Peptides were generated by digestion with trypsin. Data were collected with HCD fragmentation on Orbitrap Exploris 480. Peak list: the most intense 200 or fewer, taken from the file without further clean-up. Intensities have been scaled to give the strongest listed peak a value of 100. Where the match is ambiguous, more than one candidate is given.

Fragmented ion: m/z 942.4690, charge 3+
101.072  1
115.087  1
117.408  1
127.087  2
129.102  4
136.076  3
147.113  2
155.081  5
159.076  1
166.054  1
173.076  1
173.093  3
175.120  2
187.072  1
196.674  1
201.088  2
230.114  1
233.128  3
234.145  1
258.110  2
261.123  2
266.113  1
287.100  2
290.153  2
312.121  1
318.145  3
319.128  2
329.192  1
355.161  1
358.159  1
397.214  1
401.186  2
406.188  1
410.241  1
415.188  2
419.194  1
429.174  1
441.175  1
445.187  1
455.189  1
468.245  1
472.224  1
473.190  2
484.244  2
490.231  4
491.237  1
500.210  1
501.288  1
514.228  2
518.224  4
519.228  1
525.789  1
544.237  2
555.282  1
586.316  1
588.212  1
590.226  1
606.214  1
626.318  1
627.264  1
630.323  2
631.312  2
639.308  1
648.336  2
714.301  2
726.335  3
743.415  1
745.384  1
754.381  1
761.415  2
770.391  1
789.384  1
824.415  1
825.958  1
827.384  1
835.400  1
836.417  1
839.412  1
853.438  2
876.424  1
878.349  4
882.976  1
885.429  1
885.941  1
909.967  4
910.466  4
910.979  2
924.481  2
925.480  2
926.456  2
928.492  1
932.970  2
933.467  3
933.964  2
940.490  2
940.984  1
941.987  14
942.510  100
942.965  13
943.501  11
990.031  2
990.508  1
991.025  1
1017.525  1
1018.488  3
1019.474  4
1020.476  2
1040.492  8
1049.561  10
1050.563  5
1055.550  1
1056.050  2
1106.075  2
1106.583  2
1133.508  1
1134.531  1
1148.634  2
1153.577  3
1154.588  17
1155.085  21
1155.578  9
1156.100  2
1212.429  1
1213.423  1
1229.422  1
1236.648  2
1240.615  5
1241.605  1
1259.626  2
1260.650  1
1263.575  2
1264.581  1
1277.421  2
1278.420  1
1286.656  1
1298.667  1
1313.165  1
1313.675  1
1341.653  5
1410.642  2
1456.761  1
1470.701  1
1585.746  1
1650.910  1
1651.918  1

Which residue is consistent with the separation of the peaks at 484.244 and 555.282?
It works out to 71.038, which fits alanine (A) (residue mass 71.037).

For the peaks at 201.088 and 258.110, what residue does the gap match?
The spacing of 57.022 matches glycine (G), whose residue mass is 57.021.

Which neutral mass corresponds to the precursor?
Using (m/z − 1.00728) × 3, the mass is 2824.385 Da.

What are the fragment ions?
y1 +K 147.113, y2 +S 234.145, y3 +Y 397.214, y4 +S 484.244, y5 +A 555.282, y6 +A 626.318, y7 +Q 754.381, y8 +V 853.438, y10 +PV 1049.561, y11 +V 1148.634, y16 1650.910, y16++ 825.958, y17++ +N 882.976, y18++ +D 940.490, y19++ +V 990.031, y20++ +M 1055.550, y21++ +T 1106.075, y22++ +P 1154.588, y25++ +GPY 1313.165, b2 +AE 201.088, b3 +G 258.110, b4 +P 355.161, b5 +Y 518.224, y1-H2O 129.102, y8-NH3 836.417, y9-NH3++ 468.245, b5-H2O 500.210, a2 173.093, a3 230.114, a5 490.231, int. GPY 318.145, immonium Q 101.072, immonium Y 136.076, a5 iso1 491.237, b5 iso1 519.228, y18++ iso1 940.984, y10 iso1 1050.563, y20++ iso1 1056.050, y21++ iso1 1106.583, y22++ iso1 1155.085, y22++ iso2 1155.578, y25++ iso1 1313.675, y16 iso1 1651.918

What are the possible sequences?
AEGPYPTMVDNPGGYKVPVVQAASYSK
Estimated probability: 99%